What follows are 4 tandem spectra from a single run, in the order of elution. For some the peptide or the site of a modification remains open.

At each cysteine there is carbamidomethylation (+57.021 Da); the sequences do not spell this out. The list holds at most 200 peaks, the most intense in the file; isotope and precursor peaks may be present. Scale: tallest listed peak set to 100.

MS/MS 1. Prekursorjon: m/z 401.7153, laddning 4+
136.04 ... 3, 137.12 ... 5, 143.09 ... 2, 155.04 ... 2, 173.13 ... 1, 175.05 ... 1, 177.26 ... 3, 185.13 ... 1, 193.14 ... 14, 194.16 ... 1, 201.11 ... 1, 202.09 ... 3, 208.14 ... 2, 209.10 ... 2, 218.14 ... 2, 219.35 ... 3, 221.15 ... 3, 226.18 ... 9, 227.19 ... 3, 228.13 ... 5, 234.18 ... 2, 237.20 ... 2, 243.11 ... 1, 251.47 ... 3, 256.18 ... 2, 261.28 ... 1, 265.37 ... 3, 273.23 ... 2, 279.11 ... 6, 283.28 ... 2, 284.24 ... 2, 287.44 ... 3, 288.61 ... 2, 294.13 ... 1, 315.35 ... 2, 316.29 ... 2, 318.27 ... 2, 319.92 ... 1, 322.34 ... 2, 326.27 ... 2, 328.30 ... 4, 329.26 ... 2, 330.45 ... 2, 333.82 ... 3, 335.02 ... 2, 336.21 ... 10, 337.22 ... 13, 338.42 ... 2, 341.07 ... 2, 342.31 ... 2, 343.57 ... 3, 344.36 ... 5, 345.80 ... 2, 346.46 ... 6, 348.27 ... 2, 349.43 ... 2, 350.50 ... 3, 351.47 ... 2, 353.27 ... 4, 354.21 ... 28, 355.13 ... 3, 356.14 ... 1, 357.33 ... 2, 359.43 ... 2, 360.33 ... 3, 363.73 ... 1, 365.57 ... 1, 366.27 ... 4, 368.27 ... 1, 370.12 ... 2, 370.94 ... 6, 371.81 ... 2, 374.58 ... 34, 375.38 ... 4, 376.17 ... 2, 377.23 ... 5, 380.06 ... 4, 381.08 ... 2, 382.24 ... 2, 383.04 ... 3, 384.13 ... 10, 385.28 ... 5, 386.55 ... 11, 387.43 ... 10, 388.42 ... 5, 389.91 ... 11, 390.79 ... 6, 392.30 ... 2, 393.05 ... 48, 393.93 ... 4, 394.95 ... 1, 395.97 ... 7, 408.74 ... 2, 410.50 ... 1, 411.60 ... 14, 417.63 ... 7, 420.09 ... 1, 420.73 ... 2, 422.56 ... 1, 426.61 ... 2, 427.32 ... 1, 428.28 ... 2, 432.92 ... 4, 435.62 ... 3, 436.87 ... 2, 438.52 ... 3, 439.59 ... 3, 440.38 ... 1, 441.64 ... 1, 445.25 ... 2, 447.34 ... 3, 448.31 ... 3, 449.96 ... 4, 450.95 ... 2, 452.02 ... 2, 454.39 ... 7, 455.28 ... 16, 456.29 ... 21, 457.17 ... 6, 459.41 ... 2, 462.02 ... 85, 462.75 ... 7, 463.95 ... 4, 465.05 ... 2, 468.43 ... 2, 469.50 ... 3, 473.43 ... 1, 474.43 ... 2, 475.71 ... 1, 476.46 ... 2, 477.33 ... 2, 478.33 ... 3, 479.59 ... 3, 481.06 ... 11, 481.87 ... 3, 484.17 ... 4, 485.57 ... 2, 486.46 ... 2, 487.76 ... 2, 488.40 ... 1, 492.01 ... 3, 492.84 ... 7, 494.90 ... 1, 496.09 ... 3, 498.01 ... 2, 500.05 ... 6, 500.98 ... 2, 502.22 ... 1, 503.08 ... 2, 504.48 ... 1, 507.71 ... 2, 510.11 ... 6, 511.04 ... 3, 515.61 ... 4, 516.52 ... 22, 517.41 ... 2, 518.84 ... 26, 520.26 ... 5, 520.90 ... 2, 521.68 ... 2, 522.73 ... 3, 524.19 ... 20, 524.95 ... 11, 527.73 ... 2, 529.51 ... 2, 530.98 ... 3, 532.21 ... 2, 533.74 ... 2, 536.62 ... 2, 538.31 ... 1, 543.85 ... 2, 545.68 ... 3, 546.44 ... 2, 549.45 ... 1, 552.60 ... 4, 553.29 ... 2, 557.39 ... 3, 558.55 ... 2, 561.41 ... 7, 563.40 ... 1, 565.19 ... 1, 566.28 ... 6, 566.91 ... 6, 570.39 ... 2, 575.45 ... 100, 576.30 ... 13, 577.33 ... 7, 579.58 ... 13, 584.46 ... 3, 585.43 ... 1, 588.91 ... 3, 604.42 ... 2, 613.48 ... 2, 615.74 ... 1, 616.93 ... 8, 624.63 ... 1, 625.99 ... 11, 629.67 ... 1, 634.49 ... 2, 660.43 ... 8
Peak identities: 226.18 (y2 +AK(+8.01)); 354.21 (y3 +Q); 455.28 (y4 +T); 524.19 (y10^2); 393.05 (y11^3 +E); 516.52 (y14^3 +YK(+8.01)A); 518.84 (b10^2); 575.45 (b11^2 +I); 384.13 (b11^3); 625.99 (b12^2 +T); 336.21 (y3-18); 337.22 (y3-17); 616.93 (b12-18^2); 193.14 (a2); 355.13 (y3+i)
Sequence: GYK(+8.01)AEGLHGDITQAK(+8.01) (0.99)
Modifications: a heavy SILAC label on K3 and a heavy SILAC label on K15
Bonds covered: 7 of 14
Precursor neutral mass: 1602.832 Da

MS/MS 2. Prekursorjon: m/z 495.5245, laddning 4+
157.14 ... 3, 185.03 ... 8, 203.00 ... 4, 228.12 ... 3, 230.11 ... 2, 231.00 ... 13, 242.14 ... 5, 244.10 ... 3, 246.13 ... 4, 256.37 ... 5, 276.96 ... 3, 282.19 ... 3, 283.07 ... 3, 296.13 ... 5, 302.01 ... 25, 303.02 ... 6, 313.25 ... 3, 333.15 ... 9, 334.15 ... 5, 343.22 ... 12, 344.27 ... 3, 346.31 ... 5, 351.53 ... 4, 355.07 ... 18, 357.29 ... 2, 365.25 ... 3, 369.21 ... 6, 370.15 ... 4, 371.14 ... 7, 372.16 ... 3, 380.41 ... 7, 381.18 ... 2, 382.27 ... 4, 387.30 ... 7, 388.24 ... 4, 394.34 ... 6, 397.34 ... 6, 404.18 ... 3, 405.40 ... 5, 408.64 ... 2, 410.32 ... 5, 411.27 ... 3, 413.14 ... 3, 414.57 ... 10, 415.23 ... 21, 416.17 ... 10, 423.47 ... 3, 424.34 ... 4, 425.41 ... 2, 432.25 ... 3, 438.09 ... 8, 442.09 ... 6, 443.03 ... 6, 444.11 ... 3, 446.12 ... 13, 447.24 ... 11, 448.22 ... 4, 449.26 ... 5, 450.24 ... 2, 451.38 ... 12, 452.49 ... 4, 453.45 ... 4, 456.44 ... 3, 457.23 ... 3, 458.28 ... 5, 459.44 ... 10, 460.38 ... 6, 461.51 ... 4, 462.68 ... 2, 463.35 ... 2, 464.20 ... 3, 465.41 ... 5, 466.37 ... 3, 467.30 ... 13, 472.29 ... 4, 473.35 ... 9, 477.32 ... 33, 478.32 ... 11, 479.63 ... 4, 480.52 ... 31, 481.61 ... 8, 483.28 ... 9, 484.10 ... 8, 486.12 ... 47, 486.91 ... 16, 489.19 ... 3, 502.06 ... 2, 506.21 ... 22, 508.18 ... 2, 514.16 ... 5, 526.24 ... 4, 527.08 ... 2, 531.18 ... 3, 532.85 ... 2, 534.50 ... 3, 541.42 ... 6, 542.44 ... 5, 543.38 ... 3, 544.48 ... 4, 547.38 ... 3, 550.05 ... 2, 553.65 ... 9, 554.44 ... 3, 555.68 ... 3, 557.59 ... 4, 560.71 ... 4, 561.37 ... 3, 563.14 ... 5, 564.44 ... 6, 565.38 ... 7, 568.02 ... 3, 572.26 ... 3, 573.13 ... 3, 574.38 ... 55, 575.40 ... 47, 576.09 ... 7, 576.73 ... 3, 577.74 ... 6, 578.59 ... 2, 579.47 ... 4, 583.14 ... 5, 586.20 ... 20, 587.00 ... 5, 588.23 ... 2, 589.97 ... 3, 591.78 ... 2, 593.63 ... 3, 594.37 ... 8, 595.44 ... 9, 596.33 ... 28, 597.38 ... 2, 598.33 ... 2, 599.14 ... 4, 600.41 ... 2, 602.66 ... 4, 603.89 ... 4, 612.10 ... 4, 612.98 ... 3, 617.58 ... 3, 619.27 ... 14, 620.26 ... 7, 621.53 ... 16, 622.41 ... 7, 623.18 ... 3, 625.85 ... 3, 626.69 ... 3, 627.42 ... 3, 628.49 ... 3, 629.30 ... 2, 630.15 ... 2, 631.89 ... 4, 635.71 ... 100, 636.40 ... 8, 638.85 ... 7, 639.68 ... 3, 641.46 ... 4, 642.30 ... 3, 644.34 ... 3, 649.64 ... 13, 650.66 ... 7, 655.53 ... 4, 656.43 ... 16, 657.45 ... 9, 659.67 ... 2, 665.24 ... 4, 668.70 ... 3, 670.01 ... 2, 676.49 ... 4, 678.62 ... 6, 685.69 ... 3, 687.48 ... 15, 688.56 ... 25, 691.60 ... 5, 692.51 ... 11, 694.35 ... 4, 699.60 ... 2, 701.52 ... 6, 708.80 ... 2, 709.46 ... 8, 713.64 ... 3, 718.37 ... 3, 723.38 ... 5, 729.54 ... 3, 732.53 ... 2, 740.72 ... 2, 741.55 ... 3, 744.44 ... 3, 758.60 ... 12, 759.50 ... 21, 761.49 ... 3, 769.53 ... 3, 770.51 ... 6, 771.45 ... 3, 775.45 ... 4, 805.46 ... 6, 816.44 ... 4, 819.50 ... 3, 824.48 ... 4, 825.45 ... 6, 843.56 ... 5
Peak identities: 467.30 (y4); 596.33 (y5 +E); 483.28 (y9^2); 185.03 (b2 +LA); 586.20 (b11^2); 635.71 (b12^2 +V); 619.27 (b6-17); 415.23 (a4); 597.38 (y5+i); 620.26 (b6-17+i)
Sequence: LAEEK(+8.01)GHEIVGVIENTPK(+8.01) (0.99)
Modifications: a heavy SILAC label on K5 and a heavy SILAC label on K18
Bonds covered: 6 of 17
Precursor neutral mass: 1978.069 Da

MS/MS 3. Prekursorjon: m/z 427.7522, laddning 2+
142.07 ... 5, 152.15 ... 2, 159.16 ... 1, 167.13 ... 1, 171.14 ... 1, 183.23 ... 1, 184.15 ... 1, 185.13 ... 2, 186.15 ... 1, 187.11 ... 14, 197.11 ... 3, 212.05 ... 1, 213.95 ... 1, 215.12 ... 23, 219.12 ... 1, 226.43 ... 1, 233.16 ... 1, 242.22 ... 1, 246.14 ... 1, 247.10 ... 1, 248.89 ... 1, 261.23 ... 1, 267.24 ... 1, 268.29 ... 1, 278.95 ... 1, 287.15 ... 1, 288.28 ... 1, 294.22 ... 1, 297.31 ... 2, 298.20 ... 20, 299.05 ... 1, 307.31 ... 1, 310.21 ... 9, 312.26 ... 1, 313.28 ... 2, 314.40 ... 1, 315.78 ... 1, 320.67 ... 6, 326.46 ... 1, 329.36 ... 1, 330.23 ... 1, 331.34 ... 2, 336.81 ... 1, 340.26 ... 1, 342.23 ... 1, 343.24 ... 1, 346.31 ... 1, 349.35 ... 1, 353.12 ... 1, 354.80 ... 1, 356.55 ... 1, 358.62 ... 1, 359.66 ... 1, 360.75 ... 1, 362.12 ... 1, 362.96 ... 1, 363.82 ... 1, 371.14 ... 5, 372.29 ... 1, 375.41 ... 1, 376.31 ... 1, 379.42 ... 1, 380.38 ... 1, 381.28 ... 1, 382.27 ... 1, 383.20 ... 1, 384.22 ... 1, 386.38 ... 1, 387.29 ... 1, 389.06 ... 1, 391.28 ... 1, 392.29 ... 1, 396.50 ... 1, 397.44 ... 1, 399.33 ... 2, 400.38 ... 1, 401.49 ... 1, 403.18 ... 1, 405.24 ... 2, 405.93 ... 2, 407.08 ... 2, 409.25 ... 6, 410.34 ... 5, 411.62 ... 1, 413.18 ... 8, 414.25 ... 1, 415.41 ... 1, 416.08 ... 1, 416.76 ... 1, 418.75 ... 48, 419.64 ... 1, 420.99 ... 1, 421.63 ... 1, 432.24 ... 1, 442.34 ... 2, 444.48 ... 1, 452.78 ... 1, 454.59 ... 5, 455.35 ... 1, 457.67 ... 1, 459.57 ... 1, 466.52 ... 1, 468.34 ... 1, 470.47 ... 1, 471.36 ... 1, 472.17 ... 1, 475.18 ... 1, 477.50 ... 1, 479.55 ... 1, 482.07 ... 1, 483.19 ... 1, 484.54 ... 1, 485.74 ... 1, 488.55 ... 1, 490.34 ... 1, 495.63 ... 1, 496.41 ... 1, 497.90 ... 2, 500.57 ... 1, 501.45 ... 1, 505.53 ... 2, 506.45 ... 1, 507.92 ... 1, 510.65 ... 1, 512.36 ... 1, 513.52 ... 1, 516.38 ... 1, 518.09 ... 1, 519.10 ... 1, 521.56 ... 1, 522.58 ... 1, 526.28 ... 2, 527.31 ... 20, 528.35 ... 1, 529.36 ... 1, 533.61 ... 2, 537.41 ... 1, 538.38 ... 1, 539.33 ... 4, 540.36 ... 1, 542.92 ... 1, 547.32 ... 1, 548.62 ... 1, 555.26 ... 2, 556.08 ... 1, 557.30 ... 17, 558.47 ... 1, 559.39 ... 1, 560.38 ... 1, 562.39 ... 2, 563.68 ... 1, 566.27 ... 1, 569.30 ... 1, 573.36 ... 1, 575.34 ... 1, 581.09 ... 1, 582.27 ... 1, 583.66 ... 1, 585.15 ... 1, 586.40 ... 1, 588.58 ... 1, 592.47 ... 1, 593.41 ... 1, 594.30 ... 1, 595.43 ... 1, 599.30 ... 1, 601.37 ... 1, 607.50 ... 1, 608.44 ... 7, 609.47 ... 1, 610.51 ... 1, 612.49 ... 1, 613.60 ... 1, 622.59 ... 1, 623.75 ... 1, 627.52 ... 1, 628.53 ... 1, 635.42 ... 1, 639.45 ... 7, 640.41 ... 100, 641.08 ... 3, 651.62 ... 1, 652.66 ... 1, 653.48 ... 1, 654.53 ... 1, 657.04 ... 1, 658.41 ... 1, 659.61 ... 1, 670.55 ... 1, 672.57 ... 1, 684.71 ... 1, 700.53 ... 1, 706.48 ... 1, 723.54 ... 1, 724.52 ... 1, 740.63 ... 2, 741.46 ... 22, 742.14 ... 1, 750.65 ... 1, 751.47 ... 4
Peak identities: 185.13 (y1 +R(+10.01)); 298.20 (y2 +L); 413.18 (y3 +D); 527.31 (y4 +N); 640.41 (y5 +L); 320.67 (y5^2); 741.46 (y6 +T); 371.14 (y6^2); 215.12 (b2 +IT); 557.30 (b5 +LND); 197.11 (b2-18); 310.21 (b3-18); 539.33 (b5-18); 187.11 (a2); 418.75 (precursor-18^2); 414.25 (y3+i); 528.35 (y4+i); 540.36 (b5-18+i); 558.47 (b5+i)
Sequence: ITLNDLR(+10.01) (0.99)
Modifications: a heavy SILAC label on R7
Bonds covered: 6 of 6
Precursor neutral mass: 853.490 Da

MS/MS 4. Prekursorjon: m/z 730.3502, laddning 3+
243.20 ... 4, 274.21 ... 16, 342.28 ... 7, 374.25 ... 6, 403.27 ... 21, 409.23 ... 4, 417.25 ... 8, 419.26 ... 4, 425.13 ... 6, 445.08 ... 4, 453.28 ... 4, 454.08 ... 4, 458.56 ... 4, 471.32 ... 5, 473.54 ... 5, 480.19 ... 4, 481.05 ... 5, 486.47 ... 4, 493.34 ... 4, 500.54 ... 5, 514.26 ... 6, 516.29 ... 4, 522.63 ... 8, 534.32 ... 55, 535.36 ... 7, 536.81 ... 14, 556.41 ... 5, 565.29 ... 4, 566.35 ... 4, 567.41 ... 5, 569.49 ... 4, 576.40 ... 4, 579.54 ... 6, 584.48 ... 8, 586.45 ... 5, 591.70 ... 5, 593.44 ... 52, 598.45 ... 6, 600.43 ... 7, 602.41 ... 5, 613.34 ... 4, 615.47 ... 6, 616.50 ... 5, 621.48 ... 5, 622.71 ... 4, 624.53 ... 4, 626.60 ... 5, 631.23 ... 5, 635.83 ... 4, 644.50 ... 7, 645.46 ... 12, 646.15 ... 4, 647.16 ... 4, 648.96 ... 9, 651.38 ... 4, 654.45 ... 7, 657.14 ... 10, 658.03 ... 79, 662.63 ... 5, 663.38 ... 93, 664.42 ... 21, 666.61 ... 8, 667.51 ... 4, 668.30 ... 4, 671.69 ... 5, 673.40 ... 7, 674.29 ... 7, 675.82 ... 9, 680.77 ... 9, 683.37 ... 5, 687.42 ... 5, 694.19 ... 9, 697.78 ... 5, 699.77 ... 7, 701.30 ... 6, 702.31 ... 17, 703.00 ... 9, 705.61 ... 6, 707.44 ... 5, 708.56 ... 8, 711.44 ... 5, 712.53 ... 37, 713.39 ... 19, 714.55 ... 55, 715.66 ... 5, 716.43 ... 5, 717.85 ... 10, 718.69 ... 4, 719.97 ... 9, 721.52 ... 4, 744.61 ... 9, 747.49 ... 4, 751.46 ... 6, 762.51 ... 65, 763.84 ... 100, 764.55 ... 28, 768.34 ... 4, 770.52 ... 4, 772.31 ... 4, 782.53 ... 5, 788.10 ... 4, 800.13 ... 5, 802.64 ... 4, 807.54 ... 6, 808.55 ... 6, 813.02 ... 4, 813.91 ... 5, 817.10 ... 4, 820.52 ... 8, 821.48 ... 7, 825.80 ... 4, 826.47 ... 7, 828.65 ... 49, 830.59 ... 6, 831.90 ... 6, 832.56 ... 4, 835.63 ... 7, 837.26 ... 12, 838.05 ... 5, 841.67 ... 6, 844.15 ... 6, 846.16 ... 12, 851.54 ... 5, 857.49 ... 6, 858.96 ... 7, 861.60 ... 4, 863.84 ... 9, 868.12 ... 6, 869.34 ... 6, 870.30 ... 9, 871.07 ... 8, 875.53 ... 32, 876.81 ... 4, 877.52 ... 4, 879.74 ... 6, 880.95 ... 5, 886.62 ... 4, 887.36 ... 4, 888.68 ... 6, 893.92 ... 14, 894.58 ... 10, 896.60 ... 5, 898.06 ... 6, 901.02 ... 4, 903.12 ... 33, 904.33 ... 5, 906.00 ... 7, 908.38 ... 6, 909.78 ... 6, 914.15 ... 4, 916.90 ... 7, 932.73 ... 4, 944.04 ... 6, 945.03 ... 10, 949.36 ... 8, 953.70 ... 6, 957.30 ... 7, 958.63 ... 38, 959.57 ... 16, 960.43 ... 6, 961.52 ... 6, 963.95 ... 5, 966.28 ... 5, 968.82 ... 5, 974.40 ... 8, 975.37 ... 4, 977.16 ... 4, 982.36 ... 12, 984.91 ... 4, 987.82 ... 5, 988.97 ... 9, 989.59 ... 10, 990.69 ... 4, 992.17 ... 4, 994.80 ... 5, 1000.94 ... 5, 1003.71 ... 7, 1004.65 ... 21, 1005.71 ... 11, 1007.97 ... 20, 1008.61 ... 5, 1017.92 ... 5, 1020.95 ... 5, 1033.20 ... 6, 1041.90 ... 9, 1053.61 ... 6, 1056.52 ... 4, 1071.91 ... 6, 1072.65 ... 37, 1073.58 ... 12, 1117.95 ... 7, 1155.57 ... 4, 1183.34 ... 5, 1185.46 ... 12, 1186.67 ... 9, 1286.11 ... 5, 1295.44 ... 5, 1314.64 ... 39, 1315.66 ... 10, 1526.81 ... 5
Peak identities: 274.21 (y2 +VR); 403.27 (y3 +E); 534.32 (y4 +M); 663.38 (y5 +E); 762.51 (y6 +V); 875.53 (y7 +L); 1004.65 (y8 +E); 680.77 (y11^2 +ELL); 471.32 (b4); 701.30 (b6 +DD); 1072.65 (b9 +EEL); 536.81 (b9^2); 1185.46 (b10 +L); 593.44 (b10^2); 1314.64 (b11 +E); 658.03 (b11^2); 714.55 (b12^2 +L); 1526.81 (b13 +V); 763.84 (b13^2); 828.65 (b14^2 +E); 893.92 (b15^2 +M); 958.63 (b16^2 +E); 1007.97 (b17^2 +V); 584.48 (b10-18^2); 648.96 (b11-18^2); 535.36 (y4+i); 664.42 (y5+i); 1005.71 (y8+i); 1073.58 (b9+i); 1315.66 (b11+i)
Sequence: (+26.02)-VDMVDDEELLELVEMEVR (0.70)
Precursor neutral mass: 2188.029 Da

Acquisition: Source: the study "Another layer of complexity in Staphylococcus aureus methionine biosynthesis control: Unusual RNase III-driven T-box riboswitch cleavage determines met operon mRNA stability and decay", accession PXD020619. organism=Staphylococcus aureus subsp. aureus str. Newman. Proteins were digested with trypsin. Fragmentation technique: CID. Fragment masses are of low resolution, good to about 0.5 m/z.